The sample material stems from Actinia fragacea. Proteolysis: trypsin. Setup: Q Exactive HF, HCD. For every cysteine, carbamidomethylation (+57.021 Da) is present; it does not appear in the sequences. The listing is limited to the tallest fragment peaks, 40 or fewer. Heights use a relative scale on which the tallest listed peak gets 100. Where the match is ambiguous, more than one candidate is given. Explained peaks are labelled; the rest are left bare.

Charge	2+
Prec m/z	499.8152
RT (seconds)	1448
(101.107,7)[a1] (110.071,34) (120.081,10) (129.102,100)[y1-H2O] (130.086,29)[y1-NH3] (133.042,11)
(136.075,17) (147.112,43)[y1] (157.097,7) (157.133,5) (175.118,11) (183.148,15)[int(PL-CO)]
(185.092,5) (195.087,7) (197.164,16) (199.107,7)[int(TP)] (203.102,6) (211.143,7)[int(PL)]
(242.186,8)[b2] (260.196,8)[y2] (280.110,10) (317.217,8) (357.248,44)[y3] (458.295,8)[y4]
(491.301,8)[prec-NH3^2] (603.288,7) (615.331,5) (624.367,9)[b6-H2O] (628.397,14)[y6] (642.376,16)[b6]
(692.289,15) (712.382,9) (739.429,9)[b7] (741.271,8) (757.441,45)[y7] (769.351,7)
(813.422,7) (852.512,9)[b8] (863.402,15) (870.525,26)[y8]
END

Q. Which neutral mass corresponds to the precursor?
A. Take the m/z, subtract 1.00728, multiply what remains by 2, and you get 997.616 Da.

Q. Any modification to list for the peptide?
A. No reportable modification.

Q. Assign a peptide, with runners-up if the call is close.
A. KIEGLTPLK (confidence 0.99)

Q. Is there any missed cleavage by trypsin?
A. 1, on the C-terminal side of K1.

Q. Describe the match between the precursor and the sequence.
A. The expected m/z is 499.8159, making the error -1.3 ppm.